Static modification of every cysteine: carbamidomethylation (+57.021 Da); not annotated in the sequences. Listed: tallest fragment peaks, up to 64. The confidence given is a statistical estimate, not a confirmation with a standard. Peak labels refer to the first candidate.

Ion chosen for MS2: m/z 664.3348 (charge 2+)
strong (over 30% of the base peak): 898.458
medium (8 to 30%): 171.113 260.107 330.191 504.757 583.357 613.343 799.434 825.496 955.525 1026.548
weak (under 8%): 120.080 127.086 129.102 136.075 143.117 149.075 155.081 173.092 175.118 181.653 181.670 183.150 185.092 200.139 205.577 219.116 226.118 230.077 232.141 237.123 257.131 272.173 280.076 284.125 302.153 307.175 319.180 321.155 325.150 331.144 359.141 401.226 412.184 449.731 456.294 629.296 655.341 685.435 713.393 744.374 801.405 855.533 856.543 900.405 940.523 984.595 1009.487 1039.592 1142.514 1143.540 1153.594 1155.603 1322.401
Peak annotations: {"PG-CO internal": 127.086, "a2": 143.117, "PG internal": 155.081, "b2": 171.113, "y1": 175.118, "QP internal": 226.118, "y2": 232.141, "MQ internal": 260.107, "b3": 302.153, "y6(2+)": 307.175, "AMQ internal": 331.144, "y9(2+)": 449.731, "y6": 613.343, "y7": 744.374, "y8": 801.405, "y9": 898.458, "y10-NH3": 1009.487}
Sequences that fit:
#1 VAMQPGMPQGVGR - confident, 99%
PTMs: none; Calculated mass: 1326.6537 Da; Explained intensity: 47%; Bonds covered: 8 of 12; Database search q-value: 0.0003; Protein match: Molybdopterin molybdenumtransferase 2 (moaE2, P9WJQ5); Protein's organism: Mycobacterium tuberculosis; Order not fixed by the main ion series: V1-A2, P8-V11

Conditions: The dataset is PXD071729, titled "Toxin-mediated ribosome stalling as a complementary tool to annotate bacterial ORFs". The analysed material came from Mycobacterium tuberculosis H37Rv. Peptides were generated by digestion with trypsin. Instrument = Orbitrap Eclipse.